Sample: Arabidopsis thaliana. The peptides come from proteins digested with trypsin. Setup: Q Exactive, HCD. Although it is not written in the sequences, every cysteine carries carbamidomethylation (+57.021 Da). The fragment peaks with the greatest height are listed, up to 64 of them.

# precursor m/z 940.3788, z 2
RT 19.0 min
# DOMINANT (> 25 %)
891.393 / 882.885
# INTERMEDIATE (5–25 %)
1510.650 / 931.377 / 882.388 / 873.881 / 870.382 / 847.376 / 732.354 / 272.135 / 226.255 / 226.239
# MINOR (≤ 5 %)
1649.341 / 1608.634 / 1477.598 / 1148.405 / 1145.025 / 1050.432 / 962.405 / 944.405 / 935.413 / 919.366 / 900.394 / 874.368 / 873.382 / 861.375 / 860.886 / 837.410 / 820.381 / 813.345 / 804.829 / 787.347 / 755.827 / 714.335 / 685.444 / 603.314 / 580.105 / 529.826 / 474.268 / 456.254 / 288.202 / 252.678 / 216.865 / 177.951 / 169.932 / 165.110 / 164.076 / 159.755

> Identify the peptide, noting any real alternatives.
RDHRAS[Phospho]DDDEEGEIR (0.99)

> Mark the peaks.
b(2) at 272.135, y(2) at 288.202, y(4)-H2O at 456.254, y(4) at 474.268, y(5) at 603.314, y(6)-H2O at 714.335, y(6) at 732.354, y(13)-H3PO4^2+ at 755.827, y(13)^2+ at 804.829, y(14)-H3PO4^2+ at 813.345, b(7)-H3PO4 at 820.381, y(7) at 847.376, prec-H3PO4^2+ at 891.393, prec-H2O^2+ at 931.377, b(8)-H3PO4 at 935.413, y(8)-H2O at 944.405, y(8) at 962.405, b(9)-H3PO4 at 1050.432, b(9) at 1148.405, y(13)-H3PO4 at 1510.650, y(13) at 1608.634